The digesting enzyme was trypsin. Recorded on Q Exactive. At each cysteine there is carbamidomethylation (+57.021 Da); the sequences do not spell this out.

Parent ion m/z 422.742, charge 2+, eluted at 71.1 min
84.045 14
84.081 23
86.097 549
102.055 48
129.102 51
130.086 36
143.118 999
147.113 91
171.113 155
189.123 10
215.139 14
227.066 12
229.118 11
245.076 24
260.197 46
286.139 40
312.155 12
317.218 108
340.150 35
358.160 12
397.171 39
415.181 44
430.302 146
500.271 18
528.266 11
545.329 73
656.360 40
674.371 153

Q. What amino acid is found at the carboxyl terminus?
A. Lysine, written K.

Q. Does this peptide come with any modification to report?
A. Nope.

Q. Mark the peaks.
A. y1 +K (147.113) | y2 +L (260.197) | y3 +G (317.218) | y4 +L (430.302) | y5 +D (545.329) | y6 +E (674.371) | b2 +GL (171.113) | b4 +ED (415.181) | b5 +L (528.266) | y1-H2O (129.102) | y1-NH3 (130.086) | y6-H2O (656.360) | b4-H2O (397.171) | a2 (143.118) | a5 (500.271) | ED-H2O internal (227.066) | DL internal (229.118) | ED internal (245.076) | DLG internal (286.139) | LED-H2O internal (340.150) | LED internal (358.160) | imm. E-H2O (84.045) | imm. K-NH3 (84.081) | imm. L/I (86.097) | imm. E (102.055)

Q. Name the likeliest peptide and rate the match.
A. GLEDLGLK, probability 0.99

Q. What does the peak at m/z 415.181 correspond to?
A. The peak at m/z 415.181 is assigned to b4, which represents the first 4 residues (GLED), charge 1+.